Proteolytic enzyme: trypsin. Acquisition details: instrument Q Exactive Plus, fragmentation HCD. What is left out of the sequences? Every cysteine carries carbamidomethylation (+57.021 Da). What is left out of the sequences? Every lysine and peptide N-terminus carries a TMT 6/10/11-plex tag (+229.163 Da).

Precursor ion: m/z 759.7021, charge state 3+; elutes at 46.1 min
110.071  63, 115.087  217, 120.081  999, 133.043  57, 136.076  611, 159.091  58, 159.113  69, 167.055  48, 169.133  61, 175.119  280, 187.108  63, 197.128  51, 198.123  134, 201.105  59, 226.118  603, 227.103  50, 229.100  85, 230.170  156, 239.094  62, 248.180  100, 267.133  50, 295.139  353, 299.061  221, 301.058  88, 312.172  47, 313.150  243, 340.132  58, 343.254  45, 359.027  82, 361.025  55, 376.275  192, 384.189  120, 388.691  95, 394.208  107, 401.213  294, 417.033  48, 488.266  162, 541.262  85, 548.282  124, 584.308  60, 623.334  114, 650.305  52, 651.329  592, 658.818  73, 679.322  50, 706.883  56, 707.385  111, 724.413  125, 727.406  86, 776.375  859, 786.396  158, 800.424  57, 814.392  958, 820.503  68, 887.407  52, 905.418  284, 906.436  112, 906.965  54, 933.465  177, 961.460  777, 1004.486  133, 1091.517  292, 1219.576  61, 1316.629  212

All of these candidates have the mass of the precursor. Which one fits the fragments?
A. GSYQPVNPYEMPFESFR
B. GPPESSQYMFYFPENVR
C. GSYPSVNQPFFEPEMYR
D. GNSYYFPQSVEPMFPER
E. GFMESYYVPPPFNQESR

Option: D; peptide: GNSYYFPQSVEPMFPER. Matched b and y ion counts: 1 for A, 1 for B, 1 for C, 16 for D and 1 for E.

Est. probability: 99%
Peaks accounted for: 120.081 -> immonium F, 136.076 -> immonium Y, 159.113 -> internal-SV-CO, 175.119 -> y1+, 187.108 -> internal-SV, 198.123 -> internal-PQ-CO, 201.105 -> internal-PM-CO, 226.118 -> internal-PQ, 227.103 -> internal-EP, 229.100 -> internal-PM, 230.170 -> intact tag, 295.139 -> internal-PQS-H2O, 313.150 -> internal-PQS, 384.189 -> y3-NH3+, 388.691 -> y6++, 401.213 -> y3+, 488.266 -> b3+, 541.262 -> internal-PQSVE, 548.282 -> y4+, 623.334 -> a4+, 650.305 -> y11-NH3++, 651.329 -> b4+, 658.818 -> y11++, 679.322 -> y5+, 776.375 -> y6+, 786.396 -> a5+, 814.392 -> b5+, 887.407 -> y7-H2O+, 905.418 -> y7+, 933.465 -> a6+, 961.460 -> b6+, 1004.486 -> y8+, 1091.517 -> y9+, 1219.576 -> y10+, 1316.629 -> y11+